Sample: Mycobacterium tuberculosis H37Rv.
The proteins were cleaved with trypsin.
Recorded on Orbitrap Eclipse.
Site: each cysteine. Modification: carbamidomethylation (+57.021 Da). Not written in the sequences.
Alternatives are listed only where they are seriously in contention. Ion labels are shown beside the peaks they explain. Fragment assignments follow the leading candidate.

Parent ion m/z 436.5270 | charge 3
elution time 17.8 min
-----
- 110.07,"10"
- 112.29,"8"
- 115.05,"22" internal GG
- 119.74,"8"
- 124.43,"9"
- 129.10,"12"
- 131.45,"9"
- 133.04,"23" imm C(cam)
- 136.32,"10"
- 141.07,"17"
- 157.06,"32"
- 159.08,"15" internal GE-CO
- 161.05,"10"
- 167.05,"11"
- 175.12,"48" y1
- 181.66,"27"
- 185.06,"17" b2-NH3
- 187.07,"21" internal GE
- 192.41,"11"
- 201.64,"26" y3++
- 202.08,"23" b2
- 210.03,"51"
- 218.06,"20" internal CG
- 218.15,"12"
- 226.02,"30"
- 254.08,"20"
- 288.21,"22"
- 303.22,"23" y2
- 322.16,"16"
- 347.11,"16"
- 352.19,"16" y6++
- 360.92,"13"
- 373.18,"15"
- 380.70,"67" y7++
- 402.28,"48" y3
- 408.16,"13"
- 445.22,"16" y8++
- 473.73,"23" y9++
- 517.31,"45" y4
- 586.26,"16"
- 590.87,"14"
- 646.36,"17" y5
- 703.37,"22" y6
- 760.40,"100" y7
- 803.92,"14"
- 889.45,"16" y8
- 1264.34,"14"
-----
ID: SNCGEGGEDVKR (confidence 99%)
Chemical formula: C49H82N18O22S; Theoretical neutral mass: 1306.5572 Da; Bond coverage: 10 of 11; Observed mass: 1306.559 Da; Order not fixed by the main ion series: S1-N2